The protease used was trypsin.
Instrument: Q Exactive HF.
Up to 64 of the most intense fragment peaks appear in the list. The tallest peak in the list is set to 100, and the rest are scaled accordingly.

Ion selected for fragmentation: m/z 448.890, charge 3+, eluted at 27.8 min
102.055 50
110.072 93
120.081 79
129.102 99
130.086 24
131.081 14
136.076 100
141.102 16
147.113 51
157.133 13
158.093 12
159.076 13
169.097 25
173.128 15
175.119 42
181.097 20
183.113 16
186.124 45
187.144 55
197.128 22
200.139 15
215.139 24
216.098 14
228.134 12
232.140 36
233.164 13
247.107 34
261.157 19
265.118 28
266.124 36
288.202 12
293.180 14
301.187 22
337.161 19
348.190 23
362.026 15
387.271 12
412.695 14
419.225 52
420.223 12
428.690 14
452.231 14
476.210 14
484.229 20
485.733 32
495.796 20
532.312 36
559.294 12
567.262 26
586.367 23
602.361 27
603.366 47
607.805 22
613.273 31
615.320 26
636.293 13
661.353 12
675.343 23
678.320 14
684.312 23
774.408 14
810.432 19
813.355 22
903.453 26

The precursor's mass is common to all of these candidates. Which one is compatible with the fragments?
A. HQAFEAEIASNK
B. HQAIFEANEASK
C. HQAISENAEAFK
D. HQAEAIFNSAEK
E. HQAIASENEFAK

HQAFEAEIASNK, labeled A.

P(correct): 99%
What each peak is: 102.055 [imm(E)] | 110.072 [imm(H)] | 120.081 [imm(F)] | 129.102 [y1-H2O+] | 130.086 [y1-NH3+] | 131.081 [y2++] | 147.113 [y1+] | 261.157 [y2+] | 266.124 [b2+] | 337.161 [b3+] | 348.190 [y3+] | 419.225 [y4+] | 484.229 [b4+] | 532.312 [y5+] | 613.273 [b5+] | 661.353 [y6+] | 684.312 [b6+] | 813.355 [b7+]